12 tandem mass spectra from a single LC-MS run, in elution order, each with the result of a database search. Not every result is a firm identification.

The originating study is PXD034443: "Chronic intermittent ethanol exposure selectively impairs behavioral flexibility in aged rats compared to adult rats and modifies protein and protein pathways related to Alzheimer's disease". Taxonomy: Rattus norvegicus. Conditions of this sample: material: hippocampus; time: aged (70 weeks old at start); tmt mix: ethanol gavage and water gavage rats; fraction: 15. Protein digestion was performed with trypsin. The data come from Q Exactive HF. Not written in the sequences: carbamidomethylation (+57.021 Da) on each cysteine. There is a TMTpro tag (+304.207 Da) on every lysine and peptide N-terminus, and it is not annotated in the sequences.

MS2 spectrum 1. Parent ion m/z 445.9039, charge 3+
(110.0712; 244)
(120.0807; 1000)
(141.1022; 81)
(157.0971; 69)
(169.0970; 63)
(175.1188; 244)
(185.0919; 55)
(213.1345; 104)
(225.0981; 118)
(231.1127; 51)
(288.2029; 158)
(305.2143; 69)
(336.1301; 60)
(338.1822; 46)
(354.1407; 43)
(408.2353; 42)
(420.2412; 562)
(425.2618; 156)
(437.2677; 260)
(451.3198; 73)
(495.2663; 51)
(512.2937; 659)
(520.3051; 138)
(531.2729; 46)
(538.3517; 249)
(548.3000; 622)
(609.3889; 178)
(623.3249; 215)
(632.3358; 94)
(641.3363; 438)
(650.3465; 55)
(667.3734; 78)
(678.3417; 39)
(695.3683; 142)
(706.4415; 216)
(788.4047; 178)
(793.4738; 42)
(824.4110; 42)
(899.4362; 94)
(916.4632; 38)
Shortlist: {"DQFESHLR": 0.99}
Marked peaks: 120.0807 -> imm(F) | 512.2937 -> y4 | 548.3000 -> b2 | 420.2412 -> b1 | 641.3363 -> y5 | 175.1188 -> y1 | 110.0712 -> imm(H) | 623.3249 -> y5-H2O | 788.4047 -> y6 | 288.2029 -> y2 | 425.2618 -> y3 | 695.3683 -> b3 | 520.3051 -> a2 | 225.0981 -> int(SH) | 213.1345 -> y3²⁺ | 899.4362 -> y7-NH3 | 667.3734 -> a3 | 305.2143 -> cleaved tag | 336.1301 -> int(ESH-H2O) | 495.2663 -> y4-NH3 | 531.2729 -> b2-NH3 | 338.1822 -> int(SHL) | 354.1407 -> int(ESH) | 408.2353 -> y3-NH3 | 824.4110 -> b4 | 678.3417 -> b3-NH3 | 916.4632 -> y7

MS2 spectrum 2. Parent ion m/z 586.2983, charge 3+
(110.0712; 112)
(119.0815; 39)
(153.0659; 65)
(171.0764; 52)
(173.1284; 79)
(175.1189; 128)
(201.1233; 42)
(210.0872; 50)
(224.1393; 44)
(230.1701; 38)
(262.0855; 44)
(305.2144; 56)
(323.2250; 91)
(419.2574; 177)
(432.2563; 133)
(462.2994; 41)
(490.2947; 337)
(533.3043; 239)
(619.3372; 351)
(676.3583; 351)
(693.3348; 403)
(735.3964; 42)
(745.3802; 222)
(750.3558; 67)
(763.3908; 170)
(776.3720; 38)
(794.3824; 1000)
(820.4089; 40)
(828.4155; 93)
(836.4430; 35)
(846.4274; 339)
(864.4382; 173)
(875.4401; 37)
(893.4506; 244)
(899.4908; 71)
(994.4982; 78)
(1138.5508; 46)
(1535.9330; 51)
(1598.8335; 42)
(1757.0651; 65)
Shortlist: {"NAEGSTVTCTGSIR": 0.99}
Marked peaks: 794.3824 -> y7 | 693.3348 -> y6 | 619.3372 -> b3 | 676.3583 -> b4 | 846.4274 -> b6-H2O | 490.2947 -> b2 | 893.4506 -> y8 | 533.3043 -> y5 | 745.3802 -> b5-H2O | 419.2574 -> b1 | 864.4382 -> b6 | 763.3908 -> b5 | 432.2563 -> y4 | 175.1189 -> y1 | 173.1284 -> int(TV-CO) | 994.4982 -> y9 | 305.2144 -> cleaved tag | 1138.5508 -> y11 | 262.0855 -> int(TC) | 735.3964 -> a5 | 201.1233 -> int(TV) | 462.2994 -> a2 | 776.3720 -> y7-H2O | 875.4401 -> y8-H2O | 836.4430 -> a6

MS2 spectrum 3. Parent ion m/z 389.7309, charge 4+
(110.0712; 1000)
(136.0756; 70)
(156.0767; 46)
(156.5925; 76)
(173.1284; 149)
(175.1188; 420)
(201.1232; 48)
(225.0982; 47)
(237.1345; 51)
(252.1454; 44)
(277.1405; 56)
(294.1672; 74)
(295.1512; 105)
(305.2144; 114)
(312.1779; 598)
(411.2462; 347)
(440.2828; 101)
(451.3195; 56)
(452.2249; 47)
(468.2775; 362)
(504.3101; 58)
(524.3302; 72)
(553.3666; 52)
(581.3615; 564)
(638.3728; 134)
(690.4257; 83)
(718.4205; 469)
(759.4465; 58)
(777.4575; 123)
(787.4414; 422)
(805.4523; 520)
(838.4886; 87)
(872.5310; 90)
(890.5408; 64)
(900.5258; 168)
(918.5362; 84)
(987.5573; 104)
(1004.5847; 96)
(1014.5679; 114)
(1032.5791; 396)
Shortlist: {"YLHSLNIVHR": 0.99}
Marked peaks: 110.0712 -> imm(H) | 312.1779 -> y2 | 581.3615 -> b2 | 805.4523 -> b4 | 718.4205 -> b3 | 787.4414 -> b4-H2O | 175.1188 -> y1 | 1032.5791 -> b6 | 468.2775 -> b1 | 411.2462 -> y3 | 900.5258 -> b5-H2O | 173.1284 -> int(SL-CO) | 638.3728 -> y5 | 777.4575 -> a4 | 1014.5679 -> b6-H2O | 305.2144 -> cleaved tag | 295.1512 -> y2-NH3 | 440.2828 -> a1 | 1004.5847 -> a6 | 838.4886 -> y7 | 918.5362 -> b5 | 690.4257 -> a3 | 156.5925 -> y2²⁺ | 294.1672 -> y2-H2O | 524.3302 -> y4 | 136.0756 -> imm(Y) | 890.5408 -> a5 | 553.3666 -> a2 | 237.1345 -> int(VH) | 201.1232 -> int(SL) | 225.0982 -> int(HS) | 452.2249 -> int(HSLN)

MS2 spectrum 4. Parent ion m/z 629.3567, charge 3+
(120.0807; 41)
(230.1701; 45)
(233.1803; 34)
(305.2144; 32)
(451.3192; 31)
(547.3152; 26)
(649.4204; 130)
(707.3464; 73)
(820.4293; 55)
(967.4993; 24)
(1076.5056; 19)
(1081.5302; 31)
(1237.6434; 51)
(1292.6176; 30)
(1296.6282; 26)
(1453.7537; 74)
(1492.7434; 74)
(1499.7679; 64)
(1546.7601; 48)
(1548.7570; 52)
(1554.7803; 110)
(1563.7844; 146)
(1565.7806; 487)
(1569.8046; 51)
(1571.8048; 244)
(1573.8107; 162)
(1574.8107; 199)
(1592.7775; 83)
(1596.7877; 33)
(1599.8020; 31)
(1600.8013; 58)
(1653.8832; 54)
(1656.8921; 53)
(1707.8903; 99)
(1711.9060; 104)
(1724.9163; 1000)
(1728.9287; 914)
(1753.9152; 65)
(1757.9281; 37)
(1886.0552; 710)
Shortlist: {"GGGACLFNRPTK": 0.90}
Marked peaks: 1886.0552 -> prec | 649.4204 -> y3 | 707.3464 -> b5 | 820.4293 -> b6 | 1237.6434 -> b9 | 120.0807 -> imm(F) | 305.2144 -> cleaved tag | 451.3192 -> y1 | 547.3152 -> b4 | 967.4993 -> b7

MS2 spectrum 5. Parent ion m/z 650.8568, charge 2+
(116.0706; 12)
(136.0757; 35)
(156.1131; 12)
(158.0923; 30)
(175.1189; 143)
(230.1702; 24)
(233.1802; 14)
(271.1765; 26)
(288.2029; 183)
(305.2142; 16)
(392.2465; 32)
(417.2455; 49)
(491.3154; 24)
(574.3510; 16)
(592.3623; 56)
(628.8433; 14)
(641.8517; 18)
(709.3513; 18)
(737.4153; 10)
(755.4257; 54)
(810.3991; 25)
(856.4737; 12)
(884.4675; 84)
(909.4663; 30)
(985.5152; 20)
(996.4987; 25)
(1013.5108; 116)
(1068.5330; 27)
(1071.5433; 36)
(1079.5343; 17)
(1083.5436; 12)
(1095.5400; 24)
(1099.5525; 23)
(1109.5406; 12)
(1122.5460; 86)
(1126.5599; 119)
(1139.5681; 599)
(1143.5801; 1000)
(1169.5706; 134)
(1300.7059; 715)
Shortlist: {"SVTYEELR": 0.99}
Marked peaks: 1300.7059 -> prec | 288.2029 -> y2 | 175.1189 -> y1 | 1013.5108 -> b6 | 884.4675 -> b5 | 592.3623 -> b3 | 755.4257 -> b4 | 417.2455 -> y3 | 136.0757 -> imm(Y) | 392.2465 -> b1 | 909.4663 -> y7 | 158.0923 -> y1-NH3 | 271.1765 -> y2-NH3 | 810.3991 -> y6 | 491.3154 -> b2 | 985.5152 -> a6 | 641.8517 -> prec-H2O²⁺ | 709.3513 -> y5 | 574.3510 -> b3-H2O | 305.2142 -> cleaved tag | 856.4737 -> a5 | 737.4153 -> b4-H2O

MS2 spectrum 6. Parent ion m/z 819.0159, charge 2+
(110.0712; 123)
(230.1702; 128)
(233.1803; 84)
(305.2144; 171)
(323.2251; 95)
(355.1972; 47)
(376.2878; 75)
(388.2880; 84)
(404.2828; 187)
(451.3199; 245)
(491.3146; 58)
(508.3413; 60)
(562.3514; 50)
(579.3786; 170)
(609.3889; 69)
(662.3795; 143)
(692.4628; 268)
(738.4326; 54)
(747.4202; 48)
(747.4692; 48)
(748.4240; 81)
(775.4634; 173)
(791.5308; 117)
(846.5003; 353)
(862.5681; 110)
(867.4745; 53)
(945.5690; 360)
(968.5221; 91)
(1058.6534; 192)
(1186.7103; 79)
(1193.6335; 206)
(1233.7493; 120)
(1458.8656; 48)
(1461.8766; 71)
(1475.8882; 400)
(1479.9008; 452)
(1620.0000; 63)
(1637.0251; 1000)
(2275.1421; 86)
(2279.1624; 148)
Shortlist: {"VSGNLAVIQK": 0.99}
Marked peaks: 1637.0251 -> prec | 945.5690 -> b7 | 846.5003 -> b6 | 692.4628 -> y3 | 451.3199 -> y1 | 1058.6534 -> b8 | 404.2828 -> b1 | 775.4634 -> b5 | 305.2144 -> cleaved tag | 579.3786 -> y2 | 662.3795 -> b4 | 1233.7493 -> y9 | 791.5308 -> y4 | 862.5681 -> y5 | 1186.7103 -> b9 | 376.2878 -> a1 | 491.3146 -> b2 | 562.3514 -> y2-NH3 | 747.4692 -> a5

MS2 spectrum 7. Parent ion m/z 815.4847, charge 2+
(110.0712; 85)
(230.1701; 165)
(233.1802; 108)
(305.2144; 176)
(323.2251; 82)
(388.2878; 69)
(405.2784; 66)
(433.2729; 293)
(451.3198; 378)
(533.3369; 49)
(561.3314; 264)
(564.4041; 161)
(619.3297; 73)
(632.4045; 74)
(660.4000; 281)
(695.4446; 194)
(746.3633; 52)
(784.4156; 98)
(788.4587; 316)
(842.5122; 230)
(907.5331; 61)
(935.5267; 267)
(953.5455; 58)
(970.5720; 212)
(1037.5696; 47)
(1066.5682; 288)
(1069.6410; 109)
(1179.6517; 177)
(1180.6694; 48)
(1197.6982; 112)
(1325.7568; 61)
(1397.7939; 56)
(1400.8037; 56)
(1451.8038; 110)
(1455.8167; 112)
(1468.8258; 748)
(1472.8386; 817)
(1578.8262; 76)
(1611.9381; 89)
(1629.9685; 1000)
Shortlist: {"QQVQFMLK": 0.99}
Marked peaks: 1629.9685 -> prec | 451.3198 -> y1 | 788.4587 -> b4 | 433.2729 -> b1 | 1066.5682 -> b6 | 660.4000 -> b3 | 935.5267 -> b5 | 561.3314 -> b2 | 842.5122 -> y4 | 970.5720 -> y5 | 695.4446 -> y3 | 1179.6517 -> b7 | 305.2144 -> cleaved tag | 564.4041 -> y2 | 1197.6982 -> y7 | 1069.6410 -> y6 | 632.4045 -> a3 | 405.2784 -> a1 | 907.5331 -> a5 | 953.5455 -> y5-NH3 | 533.3369 -> a2 | 1180.6694 -> y7-NH3

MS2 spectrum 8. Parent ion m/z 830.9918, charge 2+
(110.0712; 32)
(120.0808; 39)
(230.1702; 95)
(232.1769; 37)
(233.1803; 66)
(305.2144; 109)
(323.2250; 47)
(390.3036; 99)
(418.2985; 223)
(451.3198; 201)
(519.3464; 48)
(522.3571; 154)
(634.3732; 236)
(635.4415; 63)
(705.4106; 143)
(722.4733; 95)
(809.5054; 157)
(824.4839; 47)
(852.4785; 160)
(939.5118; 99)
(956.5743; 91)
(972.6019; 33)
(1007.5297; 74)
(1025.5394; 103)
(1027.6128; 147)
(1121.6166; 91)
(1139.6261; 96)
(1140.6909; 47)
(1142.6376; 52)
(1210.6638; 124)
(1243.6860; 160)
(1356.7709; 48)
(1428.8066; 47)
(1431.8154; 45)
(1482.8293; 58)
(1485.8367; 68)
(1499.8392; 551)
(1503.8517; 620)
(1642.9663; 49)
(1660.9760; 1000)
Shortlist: {"ITDAFSSLAK": 0.99}
Marked peaks: 1660.9760 -> prec | 634.3732 -> b3 | 418.2985 -> b1 | 451.3198 -> y1 | 852.4785 -> b5 | 1243.6860 -> y9 | 809.5054 -> y5 | 522.3571 -> y2 | 1027.6128 -> y7 | 705.4106 -> b4 | 1210.6638 -> b9 | 305.2144 -> cleaved tag | 390.3036 -> a1 | 939.5118 -> b6 | 1139.6261 -> b8 | 722.4733 -> y4 | 1121.6166 -> b8-H2O | 956.5743 -> y6 | 635.4415 -> y3 | 1142.6376 -> y8 | 519.3464 -> b2 | 824.4839 -> a5 | 120.0808 -> imm(F)

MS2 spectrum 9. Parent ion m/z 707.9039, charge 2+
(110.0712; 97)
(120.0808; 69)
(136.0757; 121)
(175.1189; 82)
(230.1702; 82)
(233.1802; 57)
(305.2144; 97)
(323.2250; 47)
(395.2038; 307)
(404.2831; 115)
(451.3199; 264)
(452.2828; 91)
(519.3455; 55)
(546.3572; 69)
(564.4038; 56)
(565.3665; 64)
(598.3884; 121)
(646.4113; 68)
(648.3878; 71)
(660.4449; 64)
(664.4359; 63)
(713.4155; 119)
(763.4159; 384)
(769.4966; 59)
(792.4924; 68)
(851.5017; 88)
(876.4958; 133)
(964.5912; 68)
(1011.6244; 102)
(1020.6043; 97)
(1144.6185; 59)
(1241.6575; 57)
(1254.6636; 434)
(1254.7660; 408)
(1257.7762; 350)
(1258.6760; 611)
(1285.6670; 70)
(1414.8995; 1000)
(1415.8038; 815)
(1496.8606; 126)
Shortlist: {"FLVQLDGYR": 0.90}
Marked peaks: 395.2038 -> y3 | 136.0757 -> imm(Y) | 1020.6043 -> b6 | 305.2144 -> cleaved tag | 452.2828 -> b1 | 175.1189 -> y1 | 120.0808 -> imm(F) | 792.4924 -> b4 | 565.3665 -> b2 | 664.4359 -> b3

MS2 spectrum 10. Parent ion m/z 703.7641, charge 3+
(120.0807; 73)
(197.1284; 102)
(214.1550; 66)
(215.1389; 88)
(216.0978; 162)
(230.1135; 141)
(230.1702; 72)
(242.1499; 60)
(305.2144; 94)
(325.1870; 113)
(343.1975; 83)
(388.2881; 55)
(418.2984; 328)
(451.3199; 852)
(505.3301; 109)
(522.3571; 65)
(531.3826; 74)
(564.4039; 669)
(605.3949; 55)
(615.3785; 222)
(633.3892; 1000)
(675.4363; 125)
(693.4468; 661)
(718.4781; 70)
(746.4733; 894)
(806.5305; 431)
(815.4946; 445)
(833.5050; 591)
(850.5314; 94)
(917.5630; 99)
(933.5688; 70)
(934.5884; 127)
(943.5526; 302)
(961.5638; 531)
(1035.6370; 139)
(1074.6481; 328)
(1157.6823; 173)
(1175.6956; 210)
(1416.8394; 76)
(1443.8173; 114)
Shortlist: {"ISQLSQLTQLELK": 0.99}
Marked peaks: 633.3892 -> b3 | 746.4733 -> b4 | 451.3199 -> y1 | 564.4039 -> y2 | 693.4468 -> y3 | 833.5050 -> b5 | 961.5638 -> b6 | 815.4946 -> b5-H2O | 806.5305 -> y4 | 418.2984 -> b1 | 1074.6481 -> b7 | 943.5526 -> b6-H2O | 615.3785 -> b3-H2O | 1175.6956 -> b8 | 1157.6823 -> b8-H2O | 216.0978 -> int(SQ) | 230.1135 -> int(TQ) | 1035.6370 -> y6 | 934.5884 -> y5 | 675.4363 -> y3-H2O | 325.1870 -> int(QLT-H2O) | 505.3301 -> b2 | 197.1284 -> int(LT-H2O) | 917.5630 -> y5-NH3 | 305.2144 -> cleaved tag | 215.1389 -> int(LT) | 343.1975 -> int(QLT) | 1416.8394 -> b10 | 933.5688 -> a6 | 718.4781 -> a4 | 214.1550 -> int(QL-CO) | 242.1499 -> int(QL) | 605.3949 -> a3

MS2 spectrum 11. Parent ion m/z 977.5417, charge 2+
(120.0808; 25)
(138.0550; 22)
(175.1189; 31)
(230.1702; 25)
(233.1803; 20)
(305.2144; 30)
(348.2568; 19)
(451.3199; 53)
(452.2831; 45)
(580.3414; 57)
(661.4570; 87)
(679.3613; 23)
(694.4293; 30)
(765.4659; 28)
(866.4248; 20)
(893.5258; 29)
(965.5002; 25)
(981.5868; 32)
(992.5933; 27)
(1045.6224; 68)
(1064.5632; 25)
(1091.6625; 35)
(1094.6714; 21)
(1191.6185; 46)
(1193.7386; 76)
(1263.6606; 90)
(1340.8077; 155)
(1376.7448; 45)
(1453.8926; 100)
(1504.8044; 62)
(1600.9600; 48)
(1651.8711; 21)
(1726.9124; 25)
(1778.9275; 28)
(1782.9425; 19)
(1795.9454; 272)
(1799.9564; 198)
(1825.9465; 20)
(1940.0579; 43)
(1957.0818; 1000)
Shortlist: {"FQIAQVVGESTAMLR": 0.60}
Marked peaks: 580.3414 -> b2 | 452.2831 -> b1 | 175.1189 -> y1 | 305.2144 -> cleaved tag | 120.0808 -> imm(F) | 679.3613 -> y13-NH3²⁺

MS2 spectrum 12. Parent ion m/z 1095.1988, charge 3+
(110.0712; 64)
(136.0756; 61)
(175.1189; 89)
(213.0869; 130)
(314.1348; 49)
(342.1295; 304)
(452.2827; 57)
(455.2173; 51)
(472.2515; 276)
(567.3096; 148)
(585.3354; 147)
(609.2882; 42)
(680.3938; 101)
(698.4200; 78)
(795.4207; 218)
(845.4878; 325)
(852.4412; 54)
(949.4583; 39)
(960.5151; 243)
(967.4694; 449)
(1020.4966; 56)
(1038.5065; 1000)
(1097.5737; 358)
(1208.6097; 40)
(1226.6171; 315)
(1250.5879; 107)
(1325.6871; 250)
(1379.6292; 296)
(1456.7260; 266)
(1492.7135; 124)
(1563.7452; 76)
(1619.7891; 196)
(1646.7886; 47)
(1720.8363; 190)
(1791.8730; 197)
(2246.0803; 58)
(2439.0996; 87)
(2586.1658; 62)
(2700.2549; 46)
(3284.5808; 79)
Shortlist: {"FDLDGDAPDEIATYMVEHDFILPAER": 0.99}
Marked peaks: 1038.5065 -> b7 | 967.4694 -> b6 | 1097.5737 -> y9 | 845.4878 -> y7 | 1226.6171 -> y10 | 342.1295 -> int(PDE) | 1379.6292 -> b10 | 472.2515 -> y4 | 1456.7260 -> y12 | 1325.6871 -> y11 | 960.5151 -> y8 | 795.4207 -> b4 | 1791.8730 -> y15 | 1619.7891 -> y13 | 1720.8363 -> y14 | 567.3096 -> b2 | 585.3354 -> y5 | 213.0869 -> int(PD) | 1492.7135 -> b11 | 1250.5879 -> b9 | 680.3938 -> b3 | 175.1189 -> y1 | 2439.0996 -> b19 | 698.4200 -> y6 | 1563.7452 -> b12 | 110.0712 -> imm(H) | 2586.1658 -> b20 | 136.0756 -> imm(Y) | 2246.0803 -> y19 | 452.2827 -> b1 | 1020.4966 -> b7-H2O | 852.4412 -> b5 | 455.2173 -> int(PDEI) | 1646.7886 -> b13-H2O | 2700.2549 -> y24-NH3 | 1208.6097 -> y10-H2O | 949.4583 -> b6-H2O